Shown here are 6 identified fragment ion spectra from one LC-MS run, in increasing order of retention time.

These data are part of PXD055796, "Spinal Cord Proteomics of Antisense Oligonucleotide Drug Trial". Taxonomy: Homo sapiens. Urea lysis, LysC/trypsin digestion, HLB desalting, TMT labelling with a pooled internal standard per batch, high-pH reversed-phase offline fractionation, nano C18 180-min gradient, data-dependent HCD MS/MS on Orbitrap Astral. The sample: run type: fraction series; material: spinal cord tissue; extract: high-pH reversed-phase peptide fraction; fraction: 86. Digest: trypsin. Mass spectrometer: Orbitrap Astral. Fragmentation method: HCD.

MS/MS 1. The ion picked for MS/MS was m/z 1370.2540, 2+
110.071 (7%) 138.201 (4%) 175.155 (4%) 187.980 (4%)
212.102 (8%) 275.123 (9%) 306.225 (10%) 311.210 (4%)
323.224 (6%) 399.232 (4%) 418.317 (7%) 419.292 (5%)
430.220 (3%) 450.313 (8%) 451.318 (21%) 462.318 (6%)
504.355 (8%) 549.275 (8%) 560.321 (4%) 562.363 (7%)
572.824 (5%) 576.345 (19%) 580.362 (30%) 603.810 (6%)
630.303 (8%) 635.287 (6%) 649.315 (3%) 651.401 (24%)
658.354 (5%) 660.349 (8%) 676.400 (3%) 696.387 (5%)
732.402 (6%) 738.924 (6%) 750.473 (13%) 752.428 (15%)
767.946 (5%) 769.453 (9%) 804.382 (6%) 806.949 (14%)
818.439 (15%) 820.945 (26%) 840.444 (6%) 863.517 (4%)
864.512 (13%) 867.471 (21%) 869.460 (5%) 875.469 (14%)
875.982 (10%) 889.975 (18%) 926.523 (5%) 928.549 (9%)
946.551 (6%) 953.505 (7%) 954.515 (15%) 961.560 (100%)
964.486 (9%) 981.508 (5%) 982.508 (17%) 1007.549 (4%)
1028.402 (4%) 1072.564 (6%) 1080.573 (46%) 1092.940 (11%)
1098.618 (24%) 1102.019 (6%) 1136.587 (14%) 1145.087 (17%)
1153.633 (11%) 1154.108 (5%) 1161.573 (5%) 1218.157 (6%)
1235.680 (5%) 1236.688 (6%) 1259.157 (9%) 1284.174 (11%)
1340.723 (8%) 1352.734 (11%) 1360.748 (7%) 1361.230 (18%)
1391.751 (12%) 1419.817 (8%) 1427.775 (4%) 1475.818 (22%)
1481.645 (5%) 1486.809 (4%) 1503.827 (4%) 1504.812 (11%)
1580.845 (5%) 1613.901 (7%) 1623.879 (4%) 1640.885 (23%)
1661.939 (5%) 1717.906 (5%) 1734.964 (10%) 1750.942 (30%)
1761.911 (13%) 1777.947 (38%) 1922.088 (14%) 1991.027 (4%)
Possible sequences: {"(tmtpro)-RDQNYPGAIAIHHPNVAEK(tmtpro) via the M+1 peak": "very strong, 99%"}
Peaks accounted for: 110.071 immonium H, 212.102 internal-PN, 275.123 internal-HH, 451.318 y1, 562.363 y2-H2O, 576.345 b2, 580.362 y2, 651.401 y3, 660.349 b9²⁺, 676.400 a3, 750.473 y4, 752.428 b11²⁺, 818.439 b4, 820.945 b12²⁺, 864.512 y5, 961.560 y6, 964.486 b5-NH3, 981.508 b5, 982.508 b5 isotope, 1098.618 y7, 1235.680 y8, 1236.688 y8 isotope, 1360.748 precursor-H2O²⁺, 1361.230 precursor-NH3²⁺, 1419.817 y10, 1486.809 b11-NH3, 1503.827 b11, 1623.879 b12-NH3, 1640.885 b12, 1777.947 b13

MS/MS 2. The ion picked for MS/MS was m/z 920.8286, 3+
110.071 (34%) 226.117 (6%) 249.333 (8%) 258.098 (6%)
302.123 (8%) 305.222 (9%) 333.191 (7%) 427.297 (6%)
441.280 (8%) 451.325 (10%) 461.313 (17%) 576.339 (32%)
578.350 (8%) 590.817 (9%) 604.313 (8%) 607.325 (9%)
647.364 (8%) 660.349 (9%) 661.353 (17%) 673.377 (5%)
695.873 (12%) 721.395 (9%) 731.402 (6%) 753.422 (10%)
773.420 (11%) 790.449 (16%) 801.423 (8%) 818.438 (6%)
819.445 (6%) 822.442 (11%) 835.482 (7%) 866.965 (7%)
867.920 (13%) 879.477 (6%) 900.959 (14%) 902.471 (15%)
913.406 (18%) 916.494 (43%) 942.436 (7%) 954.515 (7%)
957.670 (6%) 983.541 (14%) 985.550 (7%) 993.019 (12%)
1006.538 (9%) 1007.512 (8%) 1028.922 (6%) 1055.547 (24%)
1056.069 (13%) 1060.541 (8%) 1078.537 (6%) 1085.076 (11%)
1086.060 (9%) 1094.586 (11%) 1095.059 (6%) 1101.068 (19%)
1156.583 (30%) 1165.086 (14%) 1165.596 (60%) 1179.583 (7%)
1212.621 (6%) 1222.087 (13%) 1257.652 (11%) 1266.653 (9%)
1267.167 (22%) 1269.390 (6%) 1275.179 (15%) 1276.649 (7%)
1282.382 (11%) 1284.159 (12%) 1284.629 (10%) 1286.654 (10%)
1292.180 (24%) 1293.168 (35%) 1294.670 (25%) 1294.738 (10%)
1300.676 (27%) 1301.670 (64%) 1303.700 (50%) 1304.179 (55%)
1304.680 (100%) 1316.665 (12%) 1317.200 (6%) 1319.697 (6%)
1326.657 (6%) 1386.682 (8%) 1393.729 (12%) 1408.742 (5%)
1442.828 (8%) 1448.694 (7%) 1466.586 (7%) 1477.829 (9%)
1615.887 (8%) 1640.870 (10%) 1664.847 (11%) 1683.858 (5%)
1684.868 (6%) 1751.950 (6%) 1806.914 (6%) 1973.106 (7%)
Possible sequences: {"(tmtpro)-RDQNYPGAIAIHHPNVAEK(tmtpro) + a sodium ion in place of a proton (+21.982 Da) (site open)": "strong, 90%"}
Peaks accounted for: 110.071 immonium H, 461.313 b1, 576.339 b2, 660.349 b9²⁺, 673.377 y3, 695.873 b10²⁺, 721.395 y10²⁺, 790.449 a4, 818.438 b4, 983.541 y6, 1060.541 b6-H2O, 1257.652 y8, 1301.670 b9-H2O, 1319.697 b9, 1640.870 b12

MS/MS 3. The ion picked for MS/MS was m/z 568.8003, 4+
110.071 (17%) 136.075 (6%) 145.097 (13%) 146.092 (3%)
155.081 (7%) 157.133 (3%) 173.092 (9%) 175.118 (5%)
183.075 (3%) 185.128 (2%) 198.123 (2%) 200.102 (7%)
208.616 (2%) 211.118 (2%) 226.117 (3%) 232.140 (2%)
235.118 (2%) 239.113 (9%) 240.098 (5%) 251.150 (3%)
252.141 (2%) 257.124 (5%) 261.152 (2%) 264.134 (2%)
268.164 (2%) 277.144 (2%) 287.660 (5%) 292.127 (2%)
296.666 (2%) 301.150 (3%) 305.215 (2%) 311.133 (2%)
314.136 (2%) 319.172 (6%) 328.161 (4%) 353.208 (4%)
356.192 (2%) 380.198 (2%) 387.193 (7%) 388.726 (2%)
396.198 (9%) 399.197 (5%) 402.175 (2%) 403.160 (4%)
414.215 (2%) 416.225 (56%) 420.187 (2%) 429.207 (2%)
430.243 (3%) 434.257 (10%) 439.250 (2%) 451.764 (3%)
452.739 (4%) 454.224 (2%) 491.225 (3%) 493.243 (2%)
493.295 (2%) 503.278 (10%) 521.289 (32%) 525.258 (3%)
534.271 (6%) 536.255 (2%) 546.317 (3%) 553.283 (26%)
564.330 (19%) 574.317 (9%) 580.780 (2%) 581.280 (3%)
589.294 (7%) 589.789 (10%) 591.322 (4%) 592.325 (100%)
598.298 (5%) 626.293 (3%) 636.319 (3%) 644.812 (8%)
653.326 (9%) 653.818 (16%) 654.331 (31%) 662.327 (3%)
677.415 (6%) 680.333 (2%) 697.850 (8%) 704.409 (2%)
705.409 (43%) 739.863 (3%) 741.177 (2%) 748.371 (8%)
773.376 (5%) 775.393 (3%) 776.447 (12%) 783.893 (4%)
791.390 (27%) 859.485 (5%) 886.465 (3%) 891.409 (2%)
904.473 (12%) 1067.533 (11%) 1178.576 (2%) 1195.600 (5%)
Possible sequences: {"(tmtpro)-ESALATAQQYLHTHPSGR via the M+1 peak": "very strong, 99%"}
Peaks accounted for: 110.071 immonium H, 136.075 immonium Y, 145.097 internal-AT-CO, 155.081 internal-AT-H2O, 157.133 internal-AL-CO, 173.092 internal-AT, 175.118 y1, 185.128 internal-AL, 200.102 y4-NH3²⁺, 208.616 y4²⁺, 211.118 internal-HT-CO, 232.140 y2, 235.118 internal-HP, 239.113 internal-HT, 251.150 internal-LH, 257.124 internal-QQ, 264.134 internal-QY-CO, 277.144 y5²⁺, 292.127 internal-QY, 301.150 internal-TAQ, 305.215 tag ion, 319.172 y3, 328.161 internal-AQQ, 387.193 y7-H2O²⁺, 396.198 y7²⁺, 414.215 internal-YLH, 416.225 y4, 420.187 internal-QQY, 429.207 internal-TAQQ, 434.257 b1, 452.739 y8²⁺, 491.225 internal-AQQY, 493.295 a2, 503.278 b2-H2O, 521.289 b2, 534.271 y9²⁺, 536.255 y5-NH3, 553.283 y5, 564.330 a3, 574.317 b3-H2O, 589.294 y10-H2O²⁺, 589.789 y10-NH3²⁺, 592.325 b3, 598.298 y10²⁺, 636.319 y6-H2O, 653.326 y11-H2O²⁺, 653.818 y11-NH3²⁺, 654.331 y6, 662.327 y11²⁺, 677.415 a4, 697.850 y12²⁺, 705.409 b4, 739.863 y13-NH3²⁺, 748.371 y13²⁺, 773.376 y7-H2O, 776.447 b5, 783.893 y14²⁺, 791.390 y7, 859.485 b6-H2O, 886.465 y8-H2O, 904.473 y8, 1067.533 y9, 1178.576 y10-NH3, 1195.600 y10

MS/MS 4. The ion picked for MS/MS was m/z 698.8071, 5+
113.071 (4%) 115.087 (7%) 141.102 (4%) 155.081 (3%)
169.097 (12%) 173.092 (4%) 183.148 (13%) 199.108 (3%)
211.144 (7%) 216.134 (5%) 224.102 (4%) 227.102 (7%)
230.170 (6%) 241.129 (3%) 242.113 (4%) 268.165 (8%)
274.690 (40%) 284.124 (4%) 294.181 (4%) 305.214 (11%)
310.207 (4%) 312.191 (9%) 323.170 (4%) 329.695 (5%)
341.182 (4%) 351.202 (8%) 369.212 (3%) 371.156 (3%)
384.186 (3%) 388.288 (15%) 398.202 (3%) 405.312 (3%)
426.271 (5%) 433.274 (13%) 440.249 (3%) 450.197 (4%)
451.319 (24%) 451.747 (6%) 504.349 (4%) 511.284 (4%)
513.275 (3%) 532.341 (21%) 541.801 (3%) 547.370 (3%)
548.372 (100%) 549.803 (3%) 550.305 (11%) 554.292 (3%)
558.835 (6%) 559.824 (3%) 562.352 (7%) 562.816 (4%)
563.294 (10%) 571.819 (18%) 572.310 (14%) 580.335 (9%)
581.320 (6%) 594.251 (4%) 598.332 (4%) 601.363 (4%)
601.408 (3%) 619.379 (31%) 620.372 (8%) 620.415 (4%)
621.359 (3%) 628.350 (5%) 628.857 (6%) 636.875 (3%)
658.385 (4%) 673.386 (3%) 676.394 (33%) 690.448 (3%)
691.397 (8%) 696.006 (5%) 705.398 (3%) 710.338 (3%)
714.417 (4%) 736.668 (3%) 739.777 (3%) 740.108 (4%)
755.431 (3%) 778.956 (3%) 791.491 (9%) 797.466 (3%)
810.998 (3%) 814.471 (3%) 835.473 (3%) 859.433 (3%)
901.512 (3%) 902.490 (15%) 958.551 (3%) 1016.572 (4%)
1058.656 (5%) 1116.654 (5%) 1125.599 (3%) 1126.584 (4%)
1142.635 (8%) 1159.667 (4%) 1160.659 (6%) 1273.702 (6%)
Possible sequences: {"(tmtpro)-QVSGPERTIPITREEK(tmtpro)PAVTAAPK(tmtpro) via the M+2 peak": "strong, 90%"}
Peaks accounted for: 141.102 internal-PA-CO, 155.081 internal-GP, 169.097 internal-PA, 173.092 internal-TA, 183.148 internal-IP-CO, 199.108 internal-PE-CO, 211.144 internal-IP, 224.102 internal-SGP-H2O, 227.102 internal-PE, 242.113 internal-SGP, 268.165 internal-PAV, 274.690 y2²⁺, 284.124 internal-GPE, 294.181 internal-TIP-H2O, 305.214 tag ion, 310.207 y3²⁺, 312.191 internal-TIP, 341.182 internal-VSGP, 369.212 internal-PAVT, 371.156 internal-SGPE, 433.274 b1, 440.249 internal-PAVTA, 451.319 y1, 504.349 a2, 511.284 internal-PAVTAA, 532.341 b2, 548.372 y2, 562.352 internal-EK(tmtpro), 601.363 b3-H2O, 619.379 b3, 628.350 b9-NH3²⁺, 636.875 b9²⁺, 658.385 b4-H2O, 673.386 internal-EEK(tmtpro)-H2O, 676.394 b4, 690.448 y4, 691.397 internal-EEK(tmtpro), 755.431 b5-H2O, 791.491 y5, 902.490 b6, 1058.656 y8

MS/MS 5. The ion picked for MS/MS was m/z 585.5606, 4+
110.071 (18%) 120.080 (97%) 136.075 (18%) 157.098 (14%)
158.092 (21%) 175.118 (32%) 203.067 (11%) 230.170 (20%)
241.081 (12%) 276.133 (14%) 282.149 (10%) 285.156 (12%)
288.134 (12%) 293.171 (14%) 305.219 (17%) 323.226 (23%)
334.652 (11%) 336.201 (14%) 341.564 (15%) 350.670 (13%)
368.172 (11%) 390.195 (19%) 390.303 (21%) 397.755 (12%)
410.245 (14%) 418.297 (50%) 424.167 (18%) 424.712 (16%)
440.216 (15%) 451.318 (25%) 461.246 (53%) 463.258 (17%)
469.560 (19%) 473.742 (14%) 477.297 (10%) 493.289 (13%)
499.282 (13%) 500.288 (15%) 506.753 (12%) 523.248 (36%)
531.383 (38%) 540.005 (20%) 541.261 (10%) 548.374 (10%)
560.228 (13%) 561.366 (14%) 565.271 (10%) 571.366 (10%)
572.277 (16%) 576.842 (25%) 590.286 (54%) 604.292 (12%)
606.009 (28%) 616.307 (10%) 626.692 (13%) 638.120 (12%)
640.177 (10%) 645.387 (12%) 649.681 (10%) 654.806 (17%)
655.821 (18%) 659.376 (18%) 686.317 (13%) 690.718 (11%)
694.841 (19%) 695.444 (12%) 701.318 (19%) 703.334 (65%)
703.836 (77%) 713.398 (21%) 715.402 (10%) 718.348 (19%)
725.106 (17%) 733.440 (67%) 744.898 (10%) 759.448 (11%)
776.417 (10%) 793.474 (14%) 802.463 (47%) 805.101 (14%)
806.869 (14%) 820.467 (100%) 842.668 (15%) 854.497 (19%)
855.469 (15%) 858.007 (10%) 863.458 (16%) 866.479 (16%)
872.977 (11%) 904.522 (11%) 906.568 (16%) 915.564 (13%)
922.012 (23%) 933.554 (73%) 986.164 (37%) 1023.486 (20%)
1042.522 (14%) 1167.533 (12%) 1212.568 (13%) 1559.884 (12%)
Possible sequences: {"(tmtpro)-LLSDSLPPSTGTFQEAQSR via the M+1 peak": "very strong, 99%"}
Peaks accounted for: 120.080 immonium F, 158.092 y1-NH3, 175.118 y1, 350.670 y6-H2O²⁺, 390.303 a1, 418.297 b1, 461.246 y4, 531.383 b2, 541.261 internal-PPSTGT, 572.277 y5-H2O, 590.286 y5, 654.806 y12²⁺, 701.318 y6-NH3, 703.334 y13²⁺, 703.836 y13²⁺ isotope, 718.348 y6, 733.440 b4, 802.463 b5-H2O, 820.467 b5, 933.554 b6, 1023.486 y9

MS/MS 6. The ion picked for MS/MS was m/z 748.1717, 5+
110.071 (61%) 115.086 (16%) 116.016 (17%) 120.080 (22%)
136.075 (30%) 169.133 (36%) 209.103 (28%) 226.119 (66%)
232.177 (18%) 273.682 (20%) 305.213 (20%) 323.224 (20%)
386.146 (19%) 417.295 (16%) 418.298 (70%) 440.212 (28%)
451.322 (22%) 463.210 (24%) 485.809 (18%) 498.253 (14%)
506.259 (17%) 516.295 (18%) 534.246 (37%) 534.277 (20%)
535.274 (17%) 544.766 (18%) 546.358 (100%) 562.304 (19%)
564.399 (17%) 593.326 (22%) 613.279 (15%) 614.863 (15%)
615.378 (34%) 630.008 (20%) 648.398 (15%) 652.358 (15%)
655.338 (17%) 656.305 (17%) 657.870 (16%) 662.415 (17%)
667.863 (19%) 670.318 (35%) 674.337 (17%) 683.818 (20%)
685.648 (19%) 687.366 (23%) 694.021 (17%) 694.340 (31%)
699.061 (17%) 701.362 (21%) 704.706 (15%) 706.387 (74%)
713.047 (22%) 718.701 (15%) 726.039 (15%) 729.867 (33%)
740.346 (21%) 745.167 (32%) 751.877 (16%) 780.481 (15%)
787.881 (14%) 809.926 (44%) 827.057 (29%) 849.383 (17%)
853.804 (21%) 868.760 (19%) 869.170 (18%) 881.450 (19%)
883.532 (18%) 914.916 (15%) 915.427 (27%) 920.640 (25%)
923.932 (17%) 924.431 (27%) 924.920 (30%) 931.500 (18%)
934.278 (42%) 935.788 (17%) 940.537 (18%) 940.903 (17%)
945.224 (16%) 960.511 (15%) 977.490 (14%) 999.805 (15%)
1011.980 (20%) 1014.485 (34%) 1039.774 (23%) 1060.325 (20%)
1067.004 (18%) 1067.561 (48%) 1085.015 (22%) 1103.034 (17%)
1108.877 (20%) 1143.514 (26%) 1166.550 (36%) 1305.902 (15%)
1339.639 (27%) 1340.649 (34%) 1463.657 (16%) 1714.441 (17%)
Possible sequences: {"(tmtpro)-LQC(cam)PQVDLFYLHAPDHGTPVEETLHAC(cam)QR via the M+1 peak": "strong, 90%"}
Peaks accounted for: 110.071 immonium H, 120.080 immonium F, 136.075 immonium Y, 305.213 tag ion, 418.298 b1, 440.212 internal-PQVD, 463.210 y3, 534.246 y4, 546.358 b2, 613.279 y10-NH3²⁺, 670.318 y11²⁺, 685.648 y18³⁺, 706.387 b3, 740.346 y13-H2O²⁺, 914.916 y16-H2O²⁺, 915.427 y16-NH3²⁺, 923.932 y16²⁺, 924.431 y16²⁺ isotope, 931.500 b5, 935.788 y24³⁺, 1014.485 y8, 1143.514 y9, 1339.639 y11, 1340.649 y11 isotope